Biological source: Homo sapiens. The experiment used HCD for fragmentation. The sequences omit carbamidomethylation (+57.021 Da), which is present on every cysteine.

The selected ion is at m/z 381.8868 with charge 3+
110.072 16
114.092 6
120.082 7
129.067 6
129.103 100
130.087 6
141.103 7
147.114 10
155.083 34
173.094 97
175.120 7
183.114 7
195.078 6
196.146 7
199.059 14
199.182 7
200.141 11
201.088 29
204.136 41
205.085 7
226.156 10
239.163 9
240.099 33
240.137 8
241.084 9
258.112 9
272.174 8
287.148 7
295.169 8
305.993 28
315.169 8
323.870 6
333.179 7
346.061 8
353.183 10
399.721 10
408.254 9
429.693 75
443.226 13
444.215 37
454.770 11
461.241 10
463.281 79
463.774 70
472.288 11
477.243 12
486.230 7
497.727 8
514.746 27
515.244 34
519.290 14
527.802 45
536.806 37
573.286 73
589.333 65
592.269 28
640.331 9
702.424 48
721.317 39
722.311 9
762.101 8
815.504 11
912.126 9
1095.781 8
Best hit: AEQLLKQEGK (very high, 99%)
Mods: none | Chemical formula: C49H86N14O17 | Explained intensity: 56% | Order not fixed by the main ion series: none
Labelled peaks: y1-H2O+ = 129.103; a2+ = 173.094; y8-H2O++ = 463.281; y8-NH3++ = 463.774; y5+ = 589.333; y6+ = 702.424; y9-H2O++ = 527.802; y2+ = 204.136; y4-NH3+ = 444.215; y9++ = 536.806; int(EQ-H2O) = 240.099; b2+ = 201.088; y4-H2O+ = 443.226; y7+ = 815.504; y8++ = 472.288; y4+ = 461.241; y1+ = 147.114; int(EQ) = 258.112; y7++ = 408.254; y3-H2O+ = 315.169; y5++ = 295.169; y3+ = 333.179; y1-NH3+ = 130.087